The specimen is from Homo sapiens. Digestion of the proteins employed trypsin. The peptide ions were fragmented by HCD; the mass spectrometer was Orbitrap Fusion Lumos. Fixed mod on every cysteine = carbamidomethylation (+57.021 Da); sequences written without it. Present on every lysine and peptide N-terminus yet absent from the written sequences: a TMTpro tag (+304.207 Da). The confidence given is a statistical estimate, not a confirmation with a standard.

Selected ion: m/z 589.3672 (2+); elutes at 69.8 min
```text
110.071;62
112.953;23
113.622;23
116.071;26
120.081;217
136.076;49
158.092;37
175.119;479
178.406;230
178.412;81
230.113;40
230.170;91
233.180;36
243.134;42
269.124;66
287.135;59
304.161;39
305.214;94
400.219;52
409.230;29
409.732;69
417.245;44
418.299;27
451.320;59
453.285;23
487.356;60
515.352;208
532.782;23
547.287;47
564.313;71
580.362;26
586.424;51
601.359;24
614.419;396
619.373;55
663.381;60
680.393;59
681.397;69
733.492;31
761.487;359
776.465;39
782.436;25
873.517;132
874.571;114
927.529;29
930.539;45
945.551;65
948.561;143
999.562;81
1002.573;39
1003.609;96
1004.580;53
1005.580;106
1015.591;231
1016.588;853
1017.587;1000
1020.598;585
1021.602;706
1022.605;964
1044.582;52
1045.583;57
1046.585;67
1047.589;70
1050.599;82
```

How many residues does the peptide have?
Residues: 7.

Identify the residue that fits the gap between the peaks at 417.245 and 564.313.
Observed 147.068, residue mass 147.068, matched to phenylalanine (F).

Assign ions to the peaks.
y1+ 175.119
y2+ 304.161
y3+ 417.245
y4+ 564.313
y5+ 663.381
y6+ 776.465
b2+ 515.352
b3+ 614.419
b4+ 761.487
b5+ 874.571
b6+ 1003.609
y1-NH3+ 158.092
y2-NH3+ 287.135
y3-NH3+ 400.219
y4-NH3+ 547.287
a2+ 487.356
a3+ 586.424
a4+ 733.492
prec-H2O++ 580.362
imm F 120.081
intact tag 305.214

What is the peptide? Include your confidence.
{"PIVFIER": "fairly high", "PLVFLER": "very low"}